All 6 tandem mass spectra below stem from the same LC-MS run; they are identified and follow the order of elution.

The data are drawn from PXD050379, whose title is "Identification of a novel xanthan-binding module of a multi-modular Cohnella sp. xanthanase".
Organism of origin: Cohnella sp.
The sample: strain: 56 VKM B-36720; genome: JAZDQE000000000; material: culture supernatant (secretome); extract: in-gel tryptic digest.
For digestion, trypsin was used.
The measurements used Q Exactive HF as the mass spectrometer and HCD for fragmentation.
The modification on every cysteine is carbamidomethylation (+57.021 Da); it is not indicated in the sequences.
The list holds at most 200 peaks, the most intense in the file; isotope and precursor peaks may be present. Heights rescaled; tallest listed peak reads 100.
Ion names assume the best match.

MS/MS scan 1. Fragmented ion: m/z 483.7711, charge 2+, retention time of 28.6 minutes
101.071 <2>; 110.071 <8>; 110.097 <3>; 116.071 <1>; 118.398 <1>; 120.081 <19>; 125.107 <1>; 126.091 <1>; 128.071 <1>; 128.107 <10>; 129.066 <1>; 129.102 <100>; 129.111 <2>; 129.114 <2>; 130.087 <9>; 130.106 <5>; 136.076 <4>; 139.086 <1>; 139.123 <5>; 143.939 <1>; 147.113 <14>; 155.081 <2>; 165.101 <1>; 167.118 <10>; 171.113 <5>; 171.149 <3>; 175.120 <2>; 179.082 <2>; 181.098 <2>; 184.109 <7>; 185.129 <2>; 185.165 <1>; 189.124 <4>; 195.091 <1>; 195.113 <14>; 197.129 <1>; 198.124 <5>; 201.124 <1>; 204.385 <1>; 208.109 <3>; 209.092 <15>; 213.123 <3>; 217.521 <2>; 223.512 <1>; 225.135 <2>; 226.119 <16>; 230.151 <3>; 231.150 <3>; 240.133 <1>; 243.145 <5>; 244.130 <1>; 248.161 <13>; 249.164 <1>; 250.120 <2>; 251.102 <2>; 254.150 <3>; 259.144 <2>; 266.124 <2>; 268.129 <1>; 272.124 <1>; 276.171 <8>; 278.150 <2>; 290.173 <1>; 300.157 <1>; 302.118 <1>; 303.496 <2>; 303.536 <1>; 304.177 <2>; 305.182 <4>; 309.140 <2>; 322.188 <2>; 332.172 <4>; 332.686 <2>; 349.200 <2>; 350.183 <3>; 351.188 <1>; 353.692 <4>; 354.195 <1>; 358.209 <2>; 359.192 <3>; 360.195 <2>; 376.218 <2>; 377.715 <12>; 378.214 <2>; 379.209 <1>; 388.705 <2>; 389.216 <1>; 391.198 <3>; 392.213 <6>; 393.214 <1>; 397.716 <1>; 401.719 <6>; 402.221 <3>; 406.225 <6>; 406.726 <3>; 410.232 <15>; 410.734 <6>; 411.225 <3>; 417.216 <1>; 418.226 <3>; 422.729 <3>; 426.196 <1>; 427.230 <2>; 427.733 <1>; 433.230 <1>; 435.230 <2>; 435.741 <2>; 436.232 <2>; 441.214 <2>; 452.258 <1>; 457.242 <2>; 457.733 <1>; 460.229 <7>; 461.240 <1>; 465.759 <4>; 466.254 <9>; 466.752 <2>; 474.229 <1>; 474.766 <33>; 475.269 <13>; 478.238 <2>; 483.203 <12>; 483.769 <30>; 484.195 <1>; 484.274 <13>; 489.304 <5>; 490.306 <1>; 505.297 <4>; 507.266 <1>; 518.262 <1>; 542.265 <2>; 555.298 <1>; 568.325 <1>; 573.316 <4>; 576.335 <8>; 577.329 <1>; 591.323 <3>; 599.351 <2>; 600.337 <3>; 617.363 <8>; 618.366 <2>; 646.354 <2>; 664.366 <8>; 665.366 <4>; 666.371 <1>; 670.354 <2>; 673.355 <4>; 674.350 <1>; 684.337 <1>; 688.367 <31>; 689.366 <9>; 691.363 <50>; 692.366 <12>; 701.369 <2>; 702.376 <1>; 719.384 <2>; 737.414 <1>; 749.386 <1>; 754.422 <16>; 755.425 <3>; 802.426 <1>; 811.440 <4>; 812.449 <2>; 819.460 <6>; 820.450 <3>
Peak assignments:
147.11  y1
248.16  y2
305.18  y3
392.21  y4
505.30  y5
576.34  y6
691.36  y7
819.46  y8
410.23  y8++
276.17  b2
391.20  b3
129.10  y1-H2O
130.09  y1-NH3
230.15  y2-H2O
673.36  y7-H2O
802.43  y8-NH3
401.72  y8-NH3++
259.14  b2-NH3
474.77  precursor-H2O++
483.77  precursor++
300.16  DAL internal
359.19  LSGT internal
120.08  F immonium
249.16  y2 isotope
393.21  y4 isotope
402.22  y8-NH3++ isotope
410.73  y8++ isotope
475.27  precursor-H2O++ isotope
484.27  precursor++ isotope
692.37  y7 isotope
Candidate: FKDALSGTK
Est. probability: 0.90
Also possible: none close

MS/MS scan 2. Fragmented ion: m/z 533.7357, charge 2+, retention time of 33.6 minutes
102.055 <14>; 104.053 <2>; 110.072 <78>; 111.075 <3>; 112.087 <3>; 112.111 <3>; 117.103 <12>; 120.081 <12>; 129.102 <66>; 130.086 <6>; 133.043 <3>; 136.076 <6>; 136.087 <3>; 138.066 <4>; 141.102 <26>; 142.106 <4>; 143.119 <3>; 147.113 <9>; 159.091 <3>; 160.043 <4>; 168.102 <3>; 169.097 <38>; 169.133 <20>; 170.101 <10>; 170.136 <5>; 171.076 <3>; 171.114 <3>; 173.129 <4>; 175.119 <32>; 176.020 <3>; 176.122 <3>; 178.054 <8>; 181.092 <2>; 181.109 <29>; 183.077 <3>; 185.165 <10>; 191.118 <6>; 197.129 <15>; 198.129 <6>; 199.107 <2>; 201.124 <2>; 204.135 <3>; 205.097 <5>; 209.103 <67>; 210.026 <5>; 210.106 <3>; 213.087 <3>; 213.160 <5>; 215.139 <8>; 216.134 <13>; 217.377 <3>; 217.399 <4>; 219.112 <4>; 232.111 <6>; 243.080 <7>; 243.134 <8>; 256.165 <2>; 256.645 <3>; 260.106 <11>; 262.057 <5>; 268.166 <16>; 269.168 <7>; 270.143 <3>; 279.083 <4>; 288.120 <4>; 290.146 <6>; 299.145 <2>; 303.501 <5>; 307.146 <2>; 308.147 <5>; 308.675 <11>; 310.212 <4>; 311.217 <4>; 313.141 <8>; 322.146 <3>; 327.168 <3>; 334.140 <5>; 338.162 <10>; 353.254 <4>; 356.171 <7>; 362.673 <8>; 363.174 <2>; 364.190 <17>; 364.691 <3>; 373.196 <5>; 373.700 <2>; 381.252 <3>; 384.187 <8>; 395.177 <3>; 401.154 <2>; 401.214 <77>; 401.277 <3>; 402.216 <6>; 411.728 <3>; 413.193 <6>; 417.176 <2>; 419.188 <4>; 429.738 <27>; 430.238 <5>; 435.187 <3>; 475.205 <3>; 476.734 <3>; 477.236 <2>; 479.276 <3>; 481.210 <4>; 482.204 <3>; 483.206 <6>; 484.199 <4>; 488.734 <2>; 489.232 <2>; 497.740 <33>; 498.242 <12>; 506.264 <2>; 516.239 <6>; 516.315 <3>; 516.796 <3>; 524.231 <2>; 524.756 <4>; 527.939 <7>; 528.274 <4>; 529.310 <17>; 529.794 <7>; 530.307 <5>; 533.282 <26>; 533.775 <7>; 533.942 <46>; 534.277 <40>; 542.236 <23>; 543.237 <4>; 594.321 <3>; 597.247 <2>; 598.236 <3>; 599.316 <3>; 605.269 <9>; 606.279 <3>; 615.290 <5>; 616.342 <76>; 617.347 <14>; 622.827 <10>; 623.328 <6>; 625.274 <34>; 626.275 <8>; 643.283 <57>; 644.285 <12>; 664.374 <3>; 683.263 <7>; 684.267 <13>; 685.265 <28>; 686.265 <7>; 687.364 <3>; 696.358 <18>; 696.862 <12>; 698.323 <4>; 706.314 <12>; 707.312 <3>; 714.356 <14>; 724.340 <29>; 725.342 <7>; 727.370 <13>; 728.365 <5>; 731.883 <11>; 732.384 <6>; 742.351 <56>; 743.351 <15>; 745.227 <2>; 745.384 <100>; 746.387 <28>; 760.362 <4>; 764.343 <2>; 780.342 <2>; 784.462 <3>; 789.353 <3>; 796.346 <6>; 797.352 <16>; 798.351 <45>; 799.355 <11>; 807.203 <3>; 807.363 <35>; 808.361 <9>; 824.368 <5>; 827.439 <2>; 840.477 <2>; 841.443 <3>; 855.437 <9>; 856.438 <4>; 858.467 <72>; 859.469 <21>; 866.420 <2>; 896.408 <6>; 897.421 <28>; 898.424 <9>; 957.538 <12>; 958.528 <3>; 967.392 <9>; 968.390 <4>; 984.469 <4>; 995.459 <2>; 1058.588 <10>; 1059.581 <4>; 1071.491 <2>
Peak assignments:
175.12  y1
290.15  y2
419.19  y3
605.27  y4
706.31  y5
807.36  y6
967.39  y7
484.20  y7++
260.11  b2
789.35  y6-H2O
395.18  y6-H2O++
232.11  a2
102.06  E immonium
112.09  R-NH3 immonium
133.04  C(cam) immonium
159.09  W immonium
176.12  y1 isotope
707.31  y5 isotope
808.36  y6 isotope
968.39  y7 isotope
Candidate: VCTTWEDR
Est. probability: 0.90
Also possible: none close

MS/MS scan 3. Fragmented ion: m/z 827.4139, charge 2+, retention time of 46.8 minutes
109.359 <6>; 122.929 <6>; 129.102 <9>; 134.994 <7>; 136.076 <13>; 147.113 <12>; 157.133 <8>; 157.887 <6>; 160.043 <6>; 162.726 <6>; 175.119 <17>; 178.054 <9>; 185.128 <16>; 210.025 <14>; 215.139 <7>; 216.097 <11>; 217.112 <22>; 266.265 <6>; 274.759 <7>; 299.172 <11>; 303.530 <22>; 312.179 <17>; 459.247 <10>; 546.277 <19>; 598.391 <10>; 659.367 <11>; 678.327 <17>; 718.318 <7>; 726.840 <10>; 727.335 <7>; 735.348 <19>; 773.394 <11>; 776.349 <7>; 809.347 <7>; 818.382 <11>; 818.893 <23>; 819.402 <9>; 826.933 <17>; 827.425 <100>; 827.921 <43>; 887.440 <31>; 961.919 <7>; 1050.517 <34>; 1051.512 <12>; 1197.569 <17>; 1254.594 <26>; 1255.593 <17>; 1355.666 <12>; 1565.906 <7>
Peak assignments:
175.12  y1
312.18  y2
459.25  y3
546.28  y4
659.37  y5
773.39  y6
887.44  y7
1050.52  y8
1197.57  y9
1254.59  y10
1355.67  y11
678.33  y11++
735.35  y12++
185.13  b2
299.17  b3
726.84  y12-NH3++
157.13  a2
818.89  precursor-NH3++
216.10  NT internal
136.08  Y immonium
727.34  y12-NH3++ isotope
819.40  precursor-NH3++ isotope
1051.51  y8 isotope
1255.59  y10 isotope
Candidate: LANTGFYNNLSFHR
Est. probability: 0.99
Also possible: none close

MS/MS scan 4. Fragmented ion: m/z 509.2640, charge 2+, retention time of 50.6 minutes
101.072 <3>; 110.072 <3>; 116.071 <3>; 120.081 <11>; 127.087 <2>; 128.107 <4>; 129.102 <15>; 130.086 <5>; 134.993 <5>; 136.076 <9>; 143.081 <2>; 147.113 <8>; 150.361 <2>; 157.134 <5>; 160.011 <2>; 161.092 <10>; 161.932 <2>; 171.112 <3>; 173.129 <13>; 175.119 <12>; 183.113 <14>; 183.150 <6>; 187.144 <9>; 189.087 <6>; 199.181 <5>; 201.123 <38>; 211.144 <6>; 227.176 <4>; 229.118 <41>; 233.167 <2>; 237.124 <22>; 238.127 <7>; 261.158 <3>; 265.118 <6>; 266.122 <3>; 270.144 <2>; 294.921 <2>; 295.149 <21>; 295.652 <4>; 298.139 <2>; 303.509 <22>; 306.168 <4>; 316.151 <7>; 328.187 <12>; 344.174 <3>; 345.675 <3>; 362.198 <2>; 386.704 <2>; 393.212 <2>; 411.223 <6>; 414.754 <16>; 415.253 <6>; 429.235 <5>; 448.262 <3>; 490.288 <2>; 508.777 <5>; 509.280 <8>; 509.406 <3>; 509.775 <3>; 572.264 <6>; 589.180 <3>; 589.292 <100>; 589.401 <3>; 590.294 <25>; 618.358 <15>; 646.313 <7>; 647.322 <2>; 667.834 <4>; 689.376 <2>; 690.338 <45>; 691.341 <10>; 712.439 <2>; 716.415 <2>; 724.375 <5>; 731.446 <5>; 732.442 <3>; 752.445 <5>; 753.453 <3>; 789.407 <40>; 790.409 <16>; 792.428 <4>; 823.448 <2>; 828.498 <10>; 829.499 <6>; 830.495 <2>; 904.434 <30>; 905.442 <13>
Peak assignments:
175.12  y1
589.29  y4
295.15  y4++
690.34  y5
345.68  y5++
789.41  y6
904.43  y7
229.12  b2
328.19  b3
429.24  b4
344.17  y2-NH3
572.26  y4-NH3
411.22  b4-H2O
201.12  a2
298.14  DVT-H2O internal
316.15  DVT internal
295.65  y4++ isotope
590.29  y4 isotope
691.34  y5 isotope
790.41  y6 isotope
905.44  y7 isotope
Candidate: LDVTPMWR
Est. probability: 0.98
Also possible: none close

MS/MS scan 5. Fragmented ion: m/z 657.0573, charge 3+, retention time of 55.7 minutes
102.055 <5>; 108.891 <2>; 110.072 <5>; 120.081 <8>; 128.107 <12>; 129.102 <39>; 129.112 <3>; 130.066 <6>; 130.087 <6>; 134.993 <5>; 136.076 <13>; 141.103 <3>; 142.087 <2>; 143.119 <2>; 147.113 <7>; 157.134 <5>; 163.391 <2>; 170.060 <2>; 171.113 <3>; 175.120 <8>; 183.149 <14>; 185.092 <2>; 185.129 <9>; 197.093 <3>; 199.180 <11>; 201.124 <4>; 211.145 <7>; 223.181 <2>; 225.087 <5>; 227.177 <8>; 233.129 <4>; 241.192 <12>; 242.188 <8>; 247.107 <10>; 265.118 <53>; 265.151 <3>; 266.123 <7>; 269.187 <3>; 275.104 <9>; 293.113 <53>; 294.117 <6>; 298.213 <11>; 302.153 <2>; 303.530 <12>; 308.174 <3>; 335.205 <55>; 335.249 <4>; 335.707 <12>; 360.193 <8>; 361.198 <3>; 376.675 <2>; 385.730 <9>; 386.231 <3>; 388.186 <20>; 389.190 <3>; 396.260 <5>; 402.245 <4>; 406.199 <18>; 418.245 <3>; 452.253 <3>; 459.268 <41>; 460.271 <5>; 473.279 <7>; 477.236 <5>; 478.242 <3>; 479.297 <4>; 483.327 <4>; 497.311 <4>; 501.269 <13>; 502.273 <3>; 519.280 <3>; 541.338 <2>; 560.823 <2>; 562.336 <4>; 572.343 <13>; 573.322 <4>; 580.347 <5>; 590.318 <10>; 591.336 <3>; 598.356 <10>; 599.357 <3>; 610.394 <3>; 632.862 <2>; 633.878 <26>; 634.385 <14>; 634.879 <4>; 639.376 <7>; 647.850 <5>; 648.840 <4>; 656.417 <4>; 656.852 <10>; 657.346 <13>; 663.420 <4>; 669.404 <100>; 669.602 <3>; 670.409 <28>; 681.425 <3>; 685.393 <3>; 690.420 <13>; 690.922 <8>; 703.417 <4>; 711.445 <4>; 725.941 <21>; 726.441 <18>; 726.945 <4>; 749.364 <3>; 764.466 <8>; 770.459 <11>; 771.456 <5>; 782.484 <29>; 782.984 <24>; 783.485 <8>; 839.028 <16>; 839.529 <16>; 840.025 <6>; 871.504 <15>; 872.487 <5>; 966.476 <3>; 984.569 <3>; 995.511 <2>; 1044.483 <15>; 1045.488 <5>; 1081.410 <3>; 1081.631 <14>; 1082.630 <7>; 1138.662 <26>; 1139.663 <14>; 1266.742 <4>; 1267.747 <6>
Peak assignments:
175.12  y1
402.25  y4
459.27  y5
572.34  y6
669.40  y7
335.21  y7++
770.46  y8
385.73  y8++
871.50  y9
984.57  y10
1081.63  y11
1138.66  y12
1266.74  y13
633.88  y13++
690.42  y14++
725.94  y15++
782.48  y16++
839.03  y17++
293.11  b2
406.20  b3
519.28  b4
590.32  b5
703.42  b6
560.82  y12-H2O++
681.43  y14-H2O++
275.10  b2-H2O
388.19  b3-H2O
501.27  b4-H2O
685.39  b6-H2O
102.06  a1
265.12  a2
143.12  IG-CO internal
157.13  IA-CO internal
171.11  IG internal
183.15  PL-CO internal
185.13  IA internal
199.18  II-CO internal
211.15  PL internal
227.18  II internal
242.19  IK internal
298.21  IIA internal
396.26  IKGP internal
129.11  R immonium
136.08  Y immonium
266.12  a2 isotope
294.12  b2 isotope
335.71  y7++ isotope
386.23  y8++ isotope
389.19  b3-H2O isotope
460.27  y5 isotope
502.27  b4-H2O isotope
634.39  y13++ isotope
670.41  y7 isotope
690.92  y14++ isotope
726.44  y15++ isotope
726.95  y15++ 2nd isotope
771.46  y8 isotope
782.98  y16++ isotope
783.49  y16++ 2nd isotope
839.53  y17++ isotope
840.03  y17++ 2nd isotope
1082.63  y11 isotope
1139.66  y12 isotope
Candidate: EYIIAIKGPLTTPIGGGIR
Est. probability: 0.99
Also possible: none close

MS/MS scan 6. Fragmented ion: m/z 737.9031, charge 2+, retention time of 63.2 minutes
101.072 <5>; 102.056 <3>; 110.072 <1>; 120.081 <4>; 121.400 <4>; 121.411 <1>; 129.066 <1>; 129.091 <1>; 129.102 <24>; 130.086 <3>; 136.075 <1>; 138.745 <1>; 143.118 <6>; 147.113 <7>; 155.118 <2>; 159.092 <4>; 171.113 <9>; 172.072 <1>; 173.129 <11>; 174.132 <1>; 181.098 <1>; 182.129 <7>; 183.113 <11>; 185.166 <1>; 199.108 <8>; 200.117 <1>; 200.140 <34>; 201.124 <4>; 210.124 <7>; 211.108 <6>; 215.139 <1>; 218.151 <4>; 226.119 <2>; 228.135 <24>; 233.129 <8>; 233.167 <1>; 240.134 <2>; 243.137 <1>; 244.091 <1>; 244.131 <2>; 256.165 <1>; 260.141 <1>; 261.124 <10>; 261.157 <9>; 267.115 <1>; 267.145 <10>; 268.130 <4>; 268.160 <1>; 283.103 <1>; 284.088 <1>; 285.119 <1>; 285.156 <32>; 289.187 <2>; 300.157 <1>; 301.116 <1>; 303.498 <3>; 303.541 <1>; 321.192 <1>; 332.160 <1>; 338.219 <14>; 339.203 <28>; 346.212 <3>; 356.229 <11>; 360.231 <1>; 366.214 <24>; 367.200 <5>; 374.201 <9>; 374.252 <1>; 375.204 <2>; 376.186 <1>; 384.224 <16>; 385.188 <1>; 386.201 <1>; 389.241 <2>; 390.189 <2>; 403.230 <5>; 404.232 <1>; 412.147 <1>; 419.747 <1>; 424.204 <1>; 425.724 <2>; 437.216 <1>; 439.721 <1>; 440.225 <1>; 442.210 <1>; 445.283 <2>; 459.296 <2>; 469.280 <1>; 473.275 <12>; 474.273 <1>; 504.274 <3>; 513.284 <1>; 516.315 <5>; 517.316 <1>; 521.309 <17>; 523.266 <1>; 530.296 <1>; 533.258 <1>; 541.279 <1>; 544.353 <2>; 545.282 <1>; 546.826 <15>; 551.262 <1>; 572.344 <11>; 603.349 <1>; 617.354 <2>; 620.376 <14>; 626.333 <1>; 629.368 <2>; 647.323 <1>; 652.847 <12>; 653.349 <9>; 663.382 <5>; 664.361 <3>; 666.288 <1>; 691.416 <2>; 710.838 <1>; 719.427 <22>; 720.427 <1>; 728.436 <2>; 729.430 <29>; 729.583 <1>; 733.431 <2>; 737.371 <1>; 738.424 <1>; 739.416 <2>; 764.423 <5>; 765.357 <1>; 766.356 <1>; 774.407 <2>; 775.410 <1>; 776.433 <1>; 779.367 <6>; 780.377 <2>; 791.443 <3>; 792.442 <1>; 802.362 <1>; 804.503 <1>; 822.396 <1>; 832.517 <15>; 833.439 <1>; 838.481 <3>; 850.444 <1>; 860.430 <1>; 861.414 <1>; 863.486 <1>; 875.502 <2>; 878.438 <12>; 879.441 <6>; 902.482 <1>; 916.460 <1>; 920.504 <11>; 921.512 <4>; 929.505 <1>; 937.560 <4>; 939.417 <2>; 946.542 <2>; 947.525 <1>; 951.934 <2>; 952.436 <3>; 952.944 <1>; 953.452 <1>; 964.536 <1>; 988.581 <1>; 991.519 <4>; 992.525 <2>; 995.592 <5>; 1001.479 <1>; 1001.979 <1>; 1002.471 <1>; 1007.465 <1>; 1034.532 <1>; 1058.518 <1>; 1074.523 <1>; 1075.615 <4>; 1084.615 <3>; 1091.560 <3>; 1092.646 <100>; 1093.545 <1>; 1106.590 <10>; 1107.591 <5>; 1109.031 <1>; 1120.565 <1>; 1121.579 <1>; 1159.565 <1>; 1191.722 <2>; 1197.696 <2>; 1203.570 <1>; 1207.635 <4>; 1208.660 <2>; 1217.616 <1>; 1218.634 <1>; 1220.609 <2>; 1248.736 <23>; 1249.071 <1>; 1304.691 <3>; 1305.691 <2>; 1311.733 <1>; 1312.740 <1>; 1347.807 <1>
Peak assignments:
147.11  y1
389.24  y3
504.27  y4
617.35  y5
764.42  y6
863.49  y7
920.50  y8
1106.59  y9
1207.64  y10
1304.69  y11
652.85  y11++
171.11  b2
129.10  y1-H2O
130.09  y1-NH3
374.20  y6-NH3++
545.28  y9-NH3++
143.12  a2
102.06  E immonium
120.08  F immonium
159.09  W immonium
653.35  y11++ isotope
921.51  y8 isotope
1107.59  y9 isotope
1305.69  y11 isotope
Candidate: AVPTWGVFLDLEK
Est. probability: 0.90
Also possible: none close
Probably co-isolated: LGEHNIDVLEGNEQFINAAK/3 at m/z 737.71, with y2 218.15, y3 289.19, b3 300.16, y4 403.23, b4 437.22, y5 516.32, b5 551.26, y6 663.38, b7 779.37, y7 791.44, b8 878.44, b9 991.52, y9 1034.53, b10 1120.57